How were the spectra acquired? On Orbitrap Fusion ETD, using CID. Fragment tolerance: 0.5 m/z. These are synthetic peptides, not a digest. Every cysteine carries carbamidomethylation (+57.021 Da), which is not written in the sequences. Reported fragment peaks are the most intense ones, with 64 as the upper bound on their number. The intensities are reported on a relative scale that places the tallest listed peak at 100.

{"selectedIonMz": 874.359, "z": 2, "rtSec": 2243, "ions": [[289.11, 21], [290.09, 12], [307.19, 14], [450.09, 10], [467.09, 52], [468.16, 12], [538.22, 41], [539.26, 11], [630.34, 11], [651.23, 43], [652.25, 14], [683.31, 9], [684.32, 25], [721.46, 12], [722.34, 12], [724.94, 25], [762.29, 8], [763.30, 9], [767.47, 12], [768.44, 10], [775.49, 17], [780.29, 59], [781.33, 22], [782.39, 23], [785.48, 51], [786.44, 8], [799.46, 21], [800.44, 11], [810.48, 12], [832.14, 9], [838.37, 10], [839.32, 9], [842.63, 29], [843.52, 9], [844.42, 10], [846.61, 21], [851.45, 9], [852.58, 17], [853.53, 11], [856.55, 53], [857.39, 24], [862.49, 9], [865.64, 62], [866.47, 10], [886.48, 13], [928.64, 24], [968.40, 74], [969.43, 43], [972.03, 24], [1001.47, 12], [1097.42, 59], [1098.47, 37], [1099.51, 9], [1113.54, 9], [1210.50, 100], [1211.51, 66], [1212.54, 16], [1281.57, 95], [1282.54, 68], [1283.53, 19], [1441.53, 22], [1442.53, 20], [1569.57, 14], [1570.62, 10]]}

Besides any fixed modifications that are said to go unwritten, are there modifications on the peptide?
Nope.

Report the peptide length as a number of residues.
Its length is 13 residues.

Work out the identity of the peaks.
289.11 is y2-H2O; 307.19 is y2; 450.09 is y3-NH3; 467.09 is y3; 468.16 is y3 13C; 538.22 is y4; 539.26 is y4 13C; 651.23 is y5; 652.25 is y5 13C; 721.46 is b11 2+; 762.29 is y6-H2O; 780.29 is y6; 781.33 is y6 13C; 785.48 is b12 2+; 865.64 is prec-H2O 2+; 968.40 is b7; 969.43 is b7 13C; 1097.42 is b8; 1098.47 is b8 13C; 1210.50 is b9; 1211.51 is b9 13C; 1281.57 is b10; 1282.54 is b10 13C; 1441.53 is b11; 1442.53 is b11 13C; 1569.57 is b12; 1570.62 is b12 13C

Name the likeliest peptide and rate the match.
* YYEHEFVELACQC (99%)